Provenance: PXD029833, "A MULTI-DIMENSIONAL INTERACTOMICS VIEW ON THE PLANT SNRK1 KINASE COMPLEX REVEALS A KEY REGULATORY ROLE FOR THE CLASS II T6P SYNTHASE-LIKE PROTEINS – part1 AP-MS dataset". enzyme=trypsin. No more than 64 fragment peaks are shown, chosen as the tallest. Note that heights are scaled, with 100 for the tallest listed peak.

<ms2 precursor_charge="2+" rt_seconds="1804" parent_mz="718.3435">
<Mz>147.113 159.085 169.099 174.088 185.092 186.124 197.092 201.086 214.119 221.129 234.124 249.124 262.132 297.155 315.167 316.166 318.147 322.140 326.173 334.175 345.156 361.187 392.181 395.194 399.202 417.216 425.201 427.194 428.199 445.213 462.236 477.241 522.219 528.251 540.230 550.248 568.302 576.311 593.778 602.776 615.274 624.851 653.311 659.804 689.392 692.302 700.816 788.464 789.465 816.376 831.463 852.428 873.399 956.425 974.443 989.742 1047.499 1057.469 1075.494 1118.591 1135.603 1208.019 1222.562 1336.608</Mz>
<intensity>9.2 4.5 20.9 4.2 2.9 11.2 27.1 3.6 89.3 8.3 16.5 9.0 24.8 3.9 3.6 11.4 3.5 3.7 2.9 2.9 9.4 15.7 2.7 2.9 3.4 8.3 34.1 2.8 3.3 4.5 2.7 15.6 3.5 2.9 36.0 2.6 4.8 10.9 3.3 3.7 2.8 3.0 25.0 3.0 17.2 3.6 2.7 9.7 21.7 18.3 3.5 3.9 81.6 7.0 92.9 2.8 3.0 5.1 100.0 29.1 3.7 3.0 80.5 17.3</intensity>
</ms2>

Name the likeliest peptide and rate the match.
VNFTTGYIDYDK
Match probability: 99%
Alternatives: none found

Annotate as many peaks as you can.
m/z 147.113: y1
m/z 186.124: a2
m/z 197.092: b2-NH3
m/z 214.119: b2
m/z 221.129: int FT-CO
m/z 249.124: int FT
m/z 322.140: int TGY
m/z 334.175: int GYI
m/z 361.187: b3
m/z 392.181: int YID
m/z 425.201: y3
m/z 428.199: y7-H2O++
m/z 445.213: b4-NH3
m/z 462.236: b4
m/z 522.219: y4-H2O
m/z 540.230: y4
m/z 602.776: y10-H2O++
m/z 653.311: y5
m/z 659.804: y11-H2O++
m/z 816.376: y6
m/z 873.399: y7
m/z 974.443: y8
m/z 1075.494: y9
m/z 1222.562: y10
m/z 1336.608: y11